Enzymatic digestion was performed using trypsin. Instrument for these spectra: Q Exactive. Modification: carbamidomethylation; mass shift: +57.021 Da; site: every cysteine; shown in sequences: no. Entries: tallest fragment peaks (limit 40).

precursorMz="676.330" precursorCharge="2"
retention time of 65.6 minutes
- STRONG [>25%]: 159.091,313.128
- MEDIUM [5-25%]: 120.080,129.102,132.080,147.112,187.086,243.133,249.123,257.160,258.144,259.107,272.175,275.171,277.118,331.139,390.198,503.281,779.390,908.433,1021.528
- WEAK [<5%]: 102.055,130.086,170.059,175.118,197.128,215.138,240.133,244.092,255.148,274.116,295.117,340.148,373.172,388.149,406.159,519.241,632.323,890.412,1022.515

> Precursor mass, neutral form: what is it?
In daltons, 1350.645, from (m/z − 1.00728) × 2.

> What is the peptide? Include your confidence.
1. GSWLEFEIDQK [0.99]

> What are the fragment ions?
102.055 Imm-E, 120.080 Imm-F, 129.102 y1-18, 130.086 y1-17, 147.112 y1, 159.091 Imm-W, 215.138 int(LE-28), 243.133 int(LE), 244.092 int(DQ), 249.123 int(EF-28), 257.160 y2-18, 258.144 y2-17, 259.107 int(EF-18), 274.116 int(SW), 275.171 y2, 277.118 int(EF), 313.128 b3-18, 331.139 b3, 373.172 y3-17, 388.149 int(EFE-18), 390.198 y3, 406.159 int(EFE), 503.281 y4, 519.241 int(LEFE), 632.323 y5, 779.390 y6, 908.433 y7

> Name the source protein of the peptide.
DNA-directed RNA polymerase subunit beta (rpoB, A0A0B7GX19, Treponema phagedenis), residues 181 to 191 (not unique: other genes encoding it, 3).

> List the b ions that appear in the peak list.
b3.